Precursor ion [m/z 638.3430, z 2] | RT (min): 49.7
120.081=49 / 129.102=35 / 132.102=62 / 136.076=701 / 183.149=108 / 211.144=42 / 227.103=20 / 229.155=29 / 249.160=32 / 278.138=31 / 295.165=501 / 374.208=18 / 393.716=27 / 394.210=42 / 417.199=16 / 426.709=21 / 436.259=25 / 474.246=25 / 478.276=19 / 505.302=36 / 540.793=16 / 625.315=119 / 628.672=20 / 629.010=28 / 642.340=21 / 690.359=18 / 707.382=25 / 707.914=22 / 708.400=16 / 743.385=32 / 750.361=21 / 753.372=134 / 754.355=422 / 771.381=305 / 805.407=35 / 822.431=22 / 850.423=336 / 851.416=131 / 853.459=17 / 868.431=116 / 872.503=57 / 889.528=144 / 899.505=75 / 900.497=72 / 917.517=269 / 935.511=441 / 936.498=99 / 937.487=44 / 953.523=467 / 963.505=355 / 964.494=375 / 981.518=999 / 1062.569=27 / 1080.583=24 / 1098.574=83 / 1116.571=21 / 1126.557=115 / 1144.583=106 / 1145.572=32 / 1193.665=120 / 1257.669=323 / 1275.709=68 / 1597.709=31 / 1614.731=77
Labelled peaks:
m/z 132.102: y1
m/z 136.076: imm Y
m/z 183.149: PI-CO internal
m/z 211.144: PI internal
m/z 227.103: EP internal
m/z 295.165: y2
m/z 374.208: PIY internal
m/z 478.276: b4-NH3
m/z 505.302: y4
m/z 625.315: b5-NH3
m/z 642.340: b5
m/z 707.382: b6-CH4SO
m/z 743.385: a6
m/z 753.372: b6-H2O
m/z 754.355: b6-NH3
m/z 771.381: b6
m/z 850.423: b7-H2O
m/z 868.431: b7
m/z 917.517: b8-CH4SO
m/z 953.523: a8
m/z 963.505: b8-H2O
m/z 964.494: b8-NH3
m/z 981.518: b8
m/z 1080.583: b9-CH4SO
m/z 1144.583: b9
Peptide call: QPRLM[Oxidation]EPIYL (99%)
Modifications: oxidation on M5; Elemental formula: C58H94N14O16S; Calculated monoisotopic mass: 1274.6693 Da; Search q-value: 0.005; Protein: Elongation factor 2 (EEF2, P13639); Taxon: Homo sapiens; Order taken from the database: Q1-M5

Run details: The sample was prepared from Homo sapiens. The study identifies influenza B virus peptides presented by HLA-B*07:02, -B*08:01 and -B*35:01, using C1R B-lymphoblastoid cells transfected with each allele, infected with influenza B or left uninfected, and profiling HLA class I immunopeptidomes. This deposit holds the uninfected C1R.B*07:02 and C1R.B*35:01 samples, each split into 9 peptide fraction pools. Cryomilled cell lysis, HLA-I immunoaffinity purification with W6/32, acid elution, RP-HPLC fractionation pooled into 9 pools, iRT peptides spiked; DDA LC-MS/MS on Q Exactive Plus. The peptides were not produced by a protease digestion step.